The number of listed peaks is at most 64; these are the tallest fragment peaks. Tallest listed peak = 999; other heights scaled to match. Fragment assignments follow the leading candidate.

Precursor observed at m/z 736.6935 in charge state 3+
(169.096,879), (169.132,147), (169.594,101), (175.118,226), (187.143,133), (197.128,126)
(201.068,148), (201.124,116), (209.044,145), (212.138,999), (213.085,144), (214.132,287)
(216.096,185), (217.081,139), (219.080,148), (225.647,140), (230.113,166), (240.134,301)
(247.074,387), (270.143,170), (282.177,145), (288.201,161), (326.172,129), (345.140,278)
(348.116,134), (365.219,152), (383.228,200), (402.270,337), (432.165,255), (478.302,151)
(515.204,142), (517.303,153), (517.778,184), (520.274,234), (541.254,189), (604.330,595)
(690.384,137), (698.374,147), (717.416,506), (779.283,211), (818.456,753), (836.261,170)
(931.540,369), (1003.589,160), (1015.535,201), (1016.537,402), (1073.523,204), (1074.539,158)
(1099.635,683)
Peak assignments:
m/z 402.270: y4+
m/z 517.303: y5+
m/z 604.330: y6+
m/z 717.416: y7+
m/z 818.456: y8+
m/z 931.540: y9+
m/z 1099.635: y11+
m/z 247.074: b2+
m/z 348.116: b3+
m/z 779.283: b7+
m/z 219.080: a2+
m/z 270.143: int TPA
m/z 345.140: int DTQ
m/z 383.228: int TPAI
Candidate: MDTTNTDTQTPAITLSDAALK
Probability: 99%
Other possibilities: none close
Modifications: none
Elemental formula: C91H154N24O37S
Precursor error: -1.8 ppm
Matched intensity: 39%
Cleavages seen: 10 of 20
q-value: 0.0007
Taxon: Nitrospira moscoviensis
Measured neutral mass: 2207.059 Da
Order not fixed by the main ion series: M1-D2, T4-D7, T8-T10, P11-A12, A18-K21

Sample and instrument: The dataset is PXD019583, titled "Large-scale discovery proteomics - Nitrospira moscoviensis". This one is from Nitrospira moscoviensis. The sample: run type: fraction series; strain: M-1; genome: NZ_CP011801.1; material: cells; medium: NOB mineral salts medium with nitrite; setting: membrane bioreactor, steady state; extract: soluble protein fraction, high pH reversed-phase fractionated; fraction: high pH fraction 3. The proteins underwent trypsin digestion. MS instrument: Q Exactive.